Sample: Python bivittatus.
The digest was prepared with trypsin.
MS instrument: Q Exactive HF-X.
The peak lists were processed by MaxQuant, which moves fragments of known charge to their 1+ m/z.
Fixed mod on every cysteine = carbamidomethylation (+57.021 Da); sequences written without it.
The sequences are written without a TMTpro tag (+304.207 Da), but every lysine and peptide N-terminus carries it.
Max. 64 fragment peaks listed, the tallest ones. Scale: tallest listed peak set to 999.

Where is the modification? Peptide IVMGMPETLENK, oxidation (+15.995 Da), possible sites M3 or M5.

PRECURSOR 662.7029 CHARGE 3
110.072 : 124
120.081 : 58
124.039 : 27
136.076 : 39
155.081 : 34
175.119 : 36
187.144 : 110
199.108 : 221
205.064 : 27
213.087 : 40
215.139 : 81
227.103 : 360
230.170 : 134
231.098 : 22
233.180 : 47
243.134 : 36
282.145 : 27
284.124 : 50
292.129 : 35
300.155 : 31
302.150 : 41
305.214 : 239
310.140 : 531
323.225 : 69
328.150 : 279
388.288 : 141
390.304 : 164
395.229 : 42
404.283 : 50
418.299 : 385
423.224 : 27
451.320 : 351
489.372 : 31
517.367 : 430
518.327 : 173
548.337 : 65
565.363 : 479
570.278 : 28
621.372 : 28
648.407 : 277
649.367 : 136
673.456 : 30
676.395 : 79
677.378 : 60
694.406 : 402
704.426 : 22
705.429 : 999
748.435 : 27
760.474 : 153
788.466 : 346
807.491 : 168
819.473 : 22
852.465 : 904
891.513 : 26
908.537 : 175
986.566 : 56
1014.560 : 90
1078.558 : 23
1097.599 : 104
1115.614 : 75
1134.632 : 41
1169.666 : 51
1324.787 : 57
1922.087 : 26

The modification must be on M5, not on M3, to fit b3 at 648.407 and b4 at 705.429. Answer: M5 (IVMGM(ox)PETLENK).

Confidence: 99%
Identified fragments: internal TL-CO 187.144; internal PE-CO 199.108; internal GM(ox) 205.064; internal ET-H2O 213.087; internal TL 215.139; internal PE 227.103; internal ET 231.098; internal LE 243.134; tag ion 305.214; internal PET-H2O 310.140; internal PET 328.150; a1 390.304; b1 418.299; y1 451.320; a2 489.372; b2 517.367; y2-NH3 548.337; y2 565.363; internal PETLE 570.278; b3 648.407; y3-H2O 676.395; y3-NH3 677.378; y3 694.406; b4 705.429; b5-CH4SO 788.466; y4 807.491; b5 852.465; y5-NH3 891.513; y5 908.537; b7-CH4SO 1014.560; b7 1078.558; b8-CH4SO 1115.614; y7 1134.632